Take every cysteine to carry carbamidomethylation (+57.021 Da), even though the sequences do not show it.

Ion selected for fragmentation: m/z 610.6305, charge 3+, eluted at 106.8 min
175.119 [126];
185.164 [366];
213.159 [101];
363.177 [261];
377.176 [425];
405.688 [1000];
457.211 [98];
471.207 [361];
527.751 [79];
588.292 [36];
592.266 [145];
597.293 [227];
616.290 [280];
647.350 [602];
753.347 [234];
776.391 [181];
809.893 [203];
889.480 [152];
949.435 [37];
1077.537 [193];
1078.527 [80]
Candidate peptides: {"RMAQEHGMIEPFVER": 0.99}
Mods: none; Formula: C78H124N24O23S2; Calculated monoisotopic mass: 1828.8713 Da; Matched intensity: 74%; Bonds covered: 7 of 14; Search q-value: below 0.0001; Species: Pseudomonas putida; Order not shown by the fragments: R1-E5, P11-E14
Fragment assignments: 175.119 (y(1)); 647.350 (y(5)); 776.391 (y(6)); 889.480 (y(7)); 1077.537 (y(9)); 616.290 (b(5)); 753.347 (b(6)); 377.176 (b(6)(2+)); 405.688 (b(7)(2+)); 471.207 (b(8)(2+)); 527.751 (b(9)(2+)); 592.266 (b(10)(2+)); 588.292 (a(5))

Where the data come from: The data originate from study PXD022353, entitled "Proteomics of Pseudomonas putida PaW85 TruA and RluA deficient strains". Organism: Pseudomonas putida KT2440. Recorded for this sample: strain: PaW85 (KT2440 isogenic); material: whole cells; genotype: rluA deletion; medium: M9 glucose + casamino acids; time: mid-log phase. Peptides were produced with trypsin as the protease. The experiment used LTQ Orbitrap XL as its mass spectrometer.